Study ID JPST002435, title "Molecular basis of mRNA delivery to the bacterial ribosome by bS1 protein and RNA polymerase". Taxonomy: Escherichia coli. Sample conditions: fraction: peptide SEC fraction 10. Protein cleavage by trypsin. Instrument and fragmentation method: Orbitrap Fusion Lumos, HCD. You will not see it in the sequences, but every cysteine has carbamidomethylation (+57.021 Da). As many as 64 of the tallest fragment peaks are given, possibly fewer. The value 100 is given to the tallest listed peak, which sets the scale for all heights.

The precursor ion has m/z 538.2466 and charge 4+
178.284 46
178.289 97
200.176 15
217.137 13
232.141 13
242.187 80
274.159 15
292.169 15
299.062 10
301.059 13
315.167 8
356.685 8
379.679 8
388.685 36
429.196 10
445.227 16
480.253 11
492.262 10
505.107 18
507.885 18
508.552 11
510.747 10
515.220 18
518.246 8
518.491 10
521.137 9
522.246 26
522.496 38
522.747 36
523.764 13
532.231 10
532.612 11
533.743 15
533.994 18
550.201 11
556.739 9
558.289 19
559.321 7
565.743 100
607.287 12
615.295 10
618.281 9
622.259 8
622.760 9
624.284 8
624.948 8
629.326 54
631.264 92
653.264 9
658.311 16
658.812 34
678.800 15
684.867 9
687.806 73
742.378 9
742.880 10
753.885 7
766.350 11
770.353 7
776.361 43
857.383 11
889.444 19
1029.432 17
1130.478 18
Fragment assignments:
315.17	b6²⁺
379.68	b7-H2O²⁺
388.69	b7²⁺
429.20	y7²⁺
445.23	b8²⁺
492.26	y4
507.89	y13³⁺
510.75	b9²⁺
515.22	y9²⁺
522.25	precursor-CH4SO⁴⁺
522.50	precursor-CH4SO⁴⁺ iso1
522.75	precursor-CH4SO⁴⁺ iso2
533.74	precursor-H2O⁴⁺
533.99	precursor-NH3⁴⁺
556.74	y10-H2O²⁺
558.29	b5
565.74	y10²⁺
607.29	y5
622.26	y11-H2O²⁺
622.76	y11-H2O²⁺ iso1
629.33	b6
631.26	y11²⁺
678.80	y12-H2O²⁺
687.81	y12²⁺
770.35	y6
776.36	b7
857.38	y7
889.44	b8
1029.43	y9
1130.48	y10
Match: KQSVDAM(+15.99)LMTGDSYDCGKK - 0.99
Molecular formula: C87H144N24O33S3
Calculated monoisotopic mass: 2148.9490 Da
Intensity explained: 57%
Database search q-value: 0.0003
Organism: Escherichia coli